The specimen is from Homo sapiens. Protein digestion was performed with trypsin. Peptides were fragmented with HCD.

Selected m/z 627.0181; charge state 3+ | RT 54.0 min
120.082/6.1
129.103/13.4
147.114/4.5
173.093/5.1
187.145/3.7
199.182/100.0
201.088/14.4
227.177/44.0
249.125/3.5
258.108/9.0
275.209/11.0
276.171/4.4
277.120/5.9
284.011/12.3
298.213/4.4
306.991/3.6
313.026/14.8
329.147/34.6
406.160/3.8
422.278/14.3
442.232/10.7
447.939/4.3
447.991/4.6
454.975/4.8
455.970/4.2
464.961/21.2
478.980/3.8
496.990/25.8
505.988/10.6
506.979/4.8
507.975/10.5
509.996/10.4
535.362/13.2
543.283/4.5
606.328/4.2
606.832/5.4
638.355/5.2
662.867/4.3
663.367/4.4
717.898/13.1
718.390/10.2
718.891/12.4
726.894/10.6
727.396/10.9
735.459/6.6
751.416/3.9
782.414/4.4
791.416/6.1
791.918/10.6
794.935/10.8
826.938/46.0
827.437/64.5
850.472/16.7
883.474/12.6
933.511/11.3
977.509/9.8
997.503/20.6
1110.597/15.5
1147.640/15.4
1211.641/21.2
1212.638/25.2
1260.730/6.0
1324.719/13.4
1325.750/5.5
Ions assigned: {"Imm-F": 120.082, "y1-H2O+": 129.103, "y1+": 147.114, "internal AE-CO": 173.093, "a2+": 199.182, "internal AE": 201.088, "b2+": 227.177, "internal EQ": 258.108, "y2+": 275.209, "internal FK": 276.171, "b3+": 298.213, "internal AEQ": 329.147, "y3+": 422.278, "internal LAEQ": 442.232, "y4+": 535.362, "y10++": 606.328, "y10++ M+1": 606.832, "y11++": 662.867, "y11++ M+1": 663.367, "y12-H2O++": 717.898, "y12-NH3++": 718.390, "y12-NH3++ M+1": 718.891, "y12++": 726.894, "y12++ M+1": 727.396, "y13-H2O++": 782.414, "y13++": 791.416, "y13++ M+1": 791.918, "y14-CH4SO++": 794.935, "y14++": 826.938, "y14++ M+1": 827.437, "y7+": 850.472, "y15++": 883.474, "y8-CH4SO+": 933.511, "y8+": 997.503, "y9+": 1110.597, "y10-CH4SO+": 1147.640, "y10+": 1211.641, "y10+ M+1": 1212.638, "y11-CH4SO+": 1260.730, "y11+": 1324.719}
Matches:
1. LLAEQLTLM(+15.99)DAELFKK [99%]
Mods: oxidation on M9
Calculated monoisotopic mass: 1878.0172 Da
Backbone bonds with an ion: 13 of 15
Protein: Ral-GDS-related protein (RGL4, Q8IZJ4)
Protein's organism: Homo sapiens
Observed mass: 1878.032 Da
Order not shown by the fragments: D10-E12